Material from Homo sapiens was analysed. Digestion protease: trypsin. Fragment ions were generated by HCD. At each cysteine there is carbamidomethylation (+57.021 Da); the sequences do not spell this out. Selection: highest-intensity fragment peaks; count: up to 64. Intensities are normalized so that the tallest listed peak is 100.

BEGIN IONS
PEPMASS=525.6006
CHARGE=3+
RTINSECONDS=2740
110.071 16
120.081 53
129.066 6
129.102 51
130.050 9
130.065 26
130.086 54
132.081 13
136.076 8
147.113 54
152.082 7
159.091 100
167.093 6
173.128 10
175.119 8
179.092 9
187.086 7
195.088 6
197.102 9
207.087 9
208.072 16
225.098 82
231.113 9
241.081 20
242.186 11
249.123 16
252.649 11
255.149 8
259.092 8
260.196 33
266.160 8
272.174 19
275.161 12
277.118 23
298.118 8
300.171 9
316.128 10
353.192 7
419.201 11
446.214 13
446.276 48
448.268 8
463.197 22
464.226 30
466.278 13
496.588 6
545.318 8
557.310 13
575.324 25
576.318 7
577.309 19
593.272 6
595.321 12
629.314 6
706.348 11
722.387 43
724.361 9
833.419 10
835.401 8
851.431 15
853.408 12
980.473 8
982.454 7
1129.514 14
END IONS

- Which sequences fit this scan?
    SHKLEEEFEWLK, probability 0.99

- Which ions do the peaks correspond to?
  immonium W (159.091); b2 (225.098); y1 (147.113); y1-NH3 (130.086); immonium F (120.081); y1-H2O (129.102); y3 (446.276); y5 (722.387); y2 (260.196); internal EF (277.118); internal FEW (463.197); internal EE-H2O (241.081); b5-H2O (577.309); internal WL-CO (272.174); immonium H (110.071); internal EF-CO (249.123); y6 (851.431); b9 (1129.514); y4-H2O (557.310); b4 (466.278); b7 (853.408); b5 (595.321); y2-H2O (242.186); b6-H2O (706.348); internal EW (316.128); y6-H2O (833.419); b6 (724.361); b2-H2O (207.087); internal WL (300.171); a2 (197.102); b7-H2O (835.401); y7 (980.473); b4-H2O (448.268); internal EW-H2O (298.118); internal EE (259.092); internal HK (266.160); b3 (353.192); b8-H2O (982.454); y11³⁺ (496.588)